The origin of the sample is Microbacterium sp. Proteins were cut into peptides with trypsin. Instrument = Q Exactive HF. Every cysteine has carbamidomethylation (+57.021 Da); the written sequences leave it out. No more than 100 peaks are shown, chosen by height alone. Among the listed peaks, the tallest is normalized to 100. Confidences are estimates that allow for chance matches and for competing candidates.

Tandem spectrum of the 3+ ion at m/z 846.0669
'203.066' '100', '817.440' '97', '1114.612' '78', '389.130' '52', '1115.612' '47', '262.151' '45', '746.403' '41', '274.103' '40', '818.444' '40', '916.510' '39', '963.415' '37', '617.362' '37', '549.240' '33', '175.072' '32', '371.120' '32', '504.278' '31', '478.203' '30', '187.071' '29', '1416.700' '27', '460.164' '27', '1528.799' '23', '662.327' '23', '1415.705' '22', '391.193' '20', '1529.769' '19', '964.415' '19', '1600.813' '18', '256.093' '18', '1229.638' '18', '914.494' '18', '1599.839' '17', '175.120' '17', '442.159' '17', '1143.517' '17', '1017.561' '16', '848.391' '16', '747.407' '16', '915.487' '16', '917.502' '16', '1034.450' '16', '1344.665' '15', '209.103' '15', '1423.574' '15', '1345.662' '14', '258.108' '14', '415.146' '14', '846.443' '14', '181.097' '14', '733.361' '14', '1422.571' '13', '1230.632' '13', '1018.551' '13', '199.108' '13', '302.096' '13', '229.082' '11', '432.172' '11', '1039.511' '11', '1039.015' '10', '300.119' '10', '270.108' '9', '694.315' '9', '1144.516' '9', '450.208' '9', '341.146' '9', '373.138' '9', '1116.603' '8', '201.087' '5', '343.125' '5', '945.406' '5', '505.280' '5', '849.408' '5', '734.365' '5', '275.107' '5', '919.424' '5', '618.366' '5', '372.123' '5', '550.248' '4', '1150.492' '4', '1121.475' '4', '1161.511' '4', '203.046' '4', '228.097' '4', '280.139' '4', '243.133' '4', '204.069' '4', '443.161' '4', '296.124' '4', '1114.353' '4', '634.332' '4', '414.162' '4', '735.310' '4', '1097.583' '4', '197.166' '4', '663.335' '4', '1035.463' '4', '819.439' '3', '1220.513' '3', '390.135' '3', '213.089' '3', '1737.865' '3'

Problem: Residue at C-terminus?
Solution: That is arginine (R).

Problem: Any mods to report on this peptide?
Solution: No modifications to list.

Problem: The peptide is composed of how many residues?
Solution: A total of 25 residues.

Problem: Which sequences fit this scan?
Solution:
#1 SDADAPGDAHALADDPTVAELLESR 99%

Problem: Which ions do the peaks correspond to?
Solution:
203.066  b2
817.440  y7
1114.612  y10
389.130  b4
1115.612  y10 M+1
262.151  y2
746.403  y6
274.103  b3
818.444  y7 M+1
916.510  y8
617.362  y5
549.240  internal PGDAHA
175.072  a2
371.120  b4-H2O
504.278  y4
478.203  internal PGDAH
187.071  internal DA
1416.700  y13 M+1
460.164  b5
1528.799  y14
1415.705  y13
391.193  y3
256.093  b3-H2O
1229.638  y11
175.120  y1
442.159  b5-H2O
1017.561  y9
747.407  y6 M+1
1344.665  y12
209.103  internal AH
1423.574  b15 M+1
1345.662  y12 M+1
258.108  internal ADA
181.097  internal PT-H2O
1422.571  b15
1230.632  y11 M+1
199.108  internal PT
302.096  internal DAD
432.172  a5
1039.511  y20^2 M+1
1039.015  y20^2
270.108  internal PGD
341.146  internal DAPG
373.138  internal DADA
201.087  internal AE
505.280  y4 M+1
275.107  b3 M+1
618.366  y5 M+1
372.123  b4-H2O M+1
550.248  internal PGDAHA M+1
280.139  internal AHA
243.133  internal EL
204.069  b2 M+1
443.161  b5-H2O M+1
1097.583  y10-NH3
390.135  b4 M+1
213.089  internal DP